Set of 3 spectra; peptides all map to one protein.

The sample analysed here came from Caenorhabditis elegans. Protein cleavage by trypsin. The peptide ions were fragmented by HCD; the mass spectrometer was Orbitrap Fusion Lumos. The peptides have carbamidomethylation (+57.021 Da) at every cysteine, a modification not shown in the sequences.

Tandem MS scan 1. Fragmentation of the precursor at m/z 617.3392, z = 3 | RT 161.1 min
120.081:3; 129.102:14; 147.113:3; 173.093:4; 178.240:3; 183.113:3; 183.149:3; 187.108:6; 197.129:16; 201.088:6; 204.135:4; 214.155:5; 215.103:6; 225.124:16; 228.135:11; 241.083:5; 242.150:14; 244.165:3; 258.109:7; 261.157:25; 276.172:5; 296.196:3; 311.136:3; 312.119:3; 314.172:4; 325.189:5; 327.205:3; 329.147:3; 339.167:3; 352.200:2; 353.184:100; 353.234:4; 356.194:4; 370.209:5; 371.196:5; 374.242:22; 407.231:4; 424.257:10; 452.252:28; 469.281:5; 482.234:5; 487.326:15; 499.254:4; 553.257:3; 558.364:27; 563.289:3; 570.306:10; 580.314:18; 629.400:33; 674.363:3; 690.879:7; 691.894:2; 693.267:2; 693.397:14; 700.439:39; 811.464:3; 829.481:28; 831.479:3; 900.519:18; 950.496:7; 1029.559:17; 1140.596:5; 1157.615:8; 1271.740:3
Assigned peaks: y1 +K = 147.11 | y2 +G = 204.14 | y3 +G = 261.16 | y4 +L = 374.24 | y5 +L = 487.33 | y5^2+ = 244.17 | y6 +A = 558.36 | y7 +A = 629.40 | y8 +A = 700.44 | y9 +E = 829.48 | y10 +A = 900.52 | y11 +E = 1029.56 | y12 +Q = 1157.62 | b2 +(pyro)-QL = 225.12 | b3 +Q = 353.18 | b4 +V = 452.25 | b5 +Q = 580.31 | b6 +I = 693.40 | b8 +QE = 950.50 | y1-H2O = 129.10 | y2-NH3 = 187.11 | y9-H2O = 811.46 | y12-NH3 = 1140.60 | y12-H2O^2+ = 570.31 | y14-H2O^2+ = 690.88 | b5-NH3 = 563.29 | a2 = 197.13 | a3 = 325.19 | a4 = 424.26 | int EA-CO = 173.09 | int EA = 201.09 | int LQ-CO = 214.16 | int QV = 228.14 | int LQ = 242.15 | int QE = 258.11 | int QEA-H2O = 311.14 | int AAAL = 327.21 | int QEA = 329.15 | int QVQ = 356.19 | int QIQ = 370.21 | int IQE = 371.20 | int LQVQ = 469.28 | int QIQE = 499.25
Peptide call: (pyro)-QLQVQIQEAEAAALLGGK
Conf.: near certain

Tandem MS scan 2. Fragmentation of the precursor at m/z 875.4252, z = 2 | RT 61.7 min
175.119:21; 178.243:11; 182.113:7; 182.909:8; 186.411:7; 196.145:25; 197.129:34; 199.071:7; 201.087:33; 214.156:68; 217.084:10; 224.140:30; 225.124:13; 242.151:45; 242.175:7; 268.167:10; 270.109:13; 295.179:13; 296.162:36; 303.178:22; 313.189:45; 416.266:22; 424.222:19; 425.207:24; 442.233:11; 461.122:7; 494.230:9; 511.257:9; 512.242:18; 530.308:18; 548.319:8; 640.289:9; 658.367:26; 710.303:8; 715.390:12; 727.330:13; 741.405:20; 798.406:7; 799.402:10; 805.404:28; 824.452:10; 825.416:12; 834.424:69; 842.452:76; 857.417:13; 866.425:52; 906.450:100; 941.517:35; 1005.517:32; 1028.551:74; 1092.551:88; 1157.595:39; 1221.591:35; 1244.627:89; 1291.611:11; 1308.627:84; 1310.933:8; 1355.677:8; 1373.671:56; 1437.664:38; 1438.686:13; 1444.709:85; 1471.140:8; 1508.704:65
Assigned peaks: y1 +R = 175.12 | y2 +Q = 303.18 | y3 +L = 416.27 | y4 +N = 530.31 | y5 +Q = 658.37 | y6 +M(ox) = 805.40 | y7 +T = 906.45 | y8 +V = 1005.52 | y9 +S = 1092.55 | y10 +E = 1221.59 | y11 +S = 1308.63 | y12 +E = 1437.66 | y13 +A = 1508.70 | b2 +QL = 242.15 | b3 +A = 313.19 | b4 +E = 442.23 | y6-CH4SO = 741.41 | y7-CH4SO = 842.45 | y8-CH4SO = 941.52 | y9-CH4SO = 1028.55 | y10-CH4SO = 1157.60 | y11-CH4SO = 1244.63 | y11-NH3 = 1291.61 | y12-CH4SO = 1373.67 | y13-CH4SO = 1444.71 | b2-H2O = 224.14 | b2-NH3 = 225.12 | b3-H2O = 295.18 | b3-NH3 = 296.16 | b4-H2O = 424.22 | b4-NH3 = 425.21 | b5-H2O = 511.26 | b5-NH3 = 512.24 | b6-H2O = 640.29 | b7-H2O = 727.33 | a2 = 214.16 | precursor-H2O^2+ = 866.43 | int ES-H2O = 199.07 | int AE = 201.09 | int ES = 217.08
Peptide call: QLAESESVTM(ox)QNLQR
Conf.: near certain

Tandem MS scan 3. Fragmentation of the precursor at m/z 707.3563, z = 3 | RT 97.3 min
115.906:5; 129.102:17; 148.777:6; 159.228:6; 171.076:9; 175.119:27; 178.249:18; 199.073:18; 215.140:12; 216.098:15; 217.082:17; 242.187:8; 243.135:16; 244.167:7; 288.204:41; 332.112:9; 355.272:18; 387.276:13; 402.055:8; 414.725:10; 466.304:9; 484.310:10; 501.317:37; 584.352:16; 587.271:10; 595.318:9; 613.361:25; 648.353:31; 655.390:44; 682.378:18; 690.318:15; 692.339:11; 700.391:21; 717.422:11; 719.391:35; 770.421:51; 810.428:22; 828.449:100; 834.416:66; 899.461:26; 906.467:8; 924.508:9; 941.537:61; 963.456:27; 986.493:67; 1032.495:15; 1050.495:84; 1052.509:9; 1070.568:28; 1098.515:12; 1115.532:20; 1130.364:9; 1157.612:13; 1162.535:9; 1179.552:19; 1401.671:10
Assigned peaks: y1 +R = 175.12 | y2 +L = 288.20 | y3 +V = 387.28 | y4 +N = 501.32 | y5 +M(ox) = 648.35 | y6 +A = 719.39 | y7 +D = 834.42 | y8 +E = 963.46 | y9 +S = 1050.50 | b2 +KL = 242.19 | b3 +L = 355.27 | b4 +E = 484.31 | b5 +E = 613.36 | b6 +S = 700.39 | b7 +Q = 828.45 | b7^2+ = 414.73 | b8 +L = 941.54 | b9 +E = 1070.57 | b10 +S = 1157.61 | b12 +ED = 1401.67 | y5-CH4SO = 584.35 | y6-CH4SO = 655.39 | y7-CH4SO = 770.42 | y8-CH4SO = 899.46 | y9-CH4SO = 986.49 | y9-H2O = 1032.50 | y10-CH4SO = 1115.53 | b4-H2O = 466.30 | b6-H2O = 682.38 | b8-NH3 = 924.51 | b12-H2O^2+ = 692.34 | int ES-H2O = 199.07 | int LE-CO = 215.14 | int SQ = 216.10 | int ES = 217.08 | int LE = 243.14 | int SED = 332.11
Peptide call: KLLEESQLESEDAM(ox)NVLR
Conf.: near certain

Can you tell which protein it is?
Paramyosin (unc-15, P10567).

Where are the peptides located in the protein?
KLLEESQLESEDAMNVLR (103-120), QLQVQIQEAEAAALLGGK (720-737), QLAESESVTMQNLQR (809-823).

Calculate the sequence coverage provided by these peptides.
Out of 872 residues, 51; that is 6%.